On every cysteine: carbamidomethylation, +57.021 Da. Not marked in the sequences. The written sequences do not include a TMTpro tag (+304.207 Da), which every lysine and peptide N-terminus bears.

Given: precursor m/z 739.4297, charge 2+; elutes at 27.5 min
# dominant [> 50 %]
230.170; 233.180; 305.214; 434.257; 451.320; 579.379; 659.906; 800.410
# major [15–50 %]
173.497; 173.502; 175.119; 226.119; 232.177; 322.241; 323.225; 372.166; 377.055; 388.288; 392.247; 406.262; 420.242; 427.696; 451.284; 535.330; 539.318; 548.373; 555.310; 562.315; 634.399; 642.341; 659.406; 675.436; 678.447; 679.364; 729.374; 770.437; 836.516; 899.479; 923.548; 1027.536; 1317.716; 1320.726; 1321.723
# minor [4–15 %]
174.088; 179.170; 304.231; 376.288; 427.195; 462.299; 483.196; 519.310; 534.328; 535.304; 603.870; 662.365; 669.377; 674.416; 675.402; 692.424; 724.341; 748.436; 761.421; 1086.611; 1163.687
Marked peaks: 451.32 y(1), 579.38 y(2), 678.45 y(3), 836.52 y(5), 923.55 y(6), 1086.61 y(7), 392.25 b(1), 555.31 b(2), 642.34 b(3), 729.37 b(4), 800.41 b(5), 899.48 b(6), 1027.54 b(7), 305.21 tag ion
Likeliest peptide: SYSSAVQK
How sure: high
Modifications: only the fixed ones | Chemical formula: C53[13C]14H110N12[15N]4O20 | Calculated monoisotopic mass: 1476.8433 Da | Mass error: +1.0 ppm | Share of listed intensity explained: 31% | Bonds covered: 7 of 7 | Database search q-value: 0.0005 | Precursor neutral mass: 1476.845 Da

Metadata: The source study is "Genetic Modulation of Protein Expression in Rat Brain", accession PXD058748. Biological source: Rattus norvegicus. Experimental condition: material: whole brain. The proteins were cleaved with trypsin. The instrument in this experiment was Orbitrap Fusion; ions were fragmented by HCD.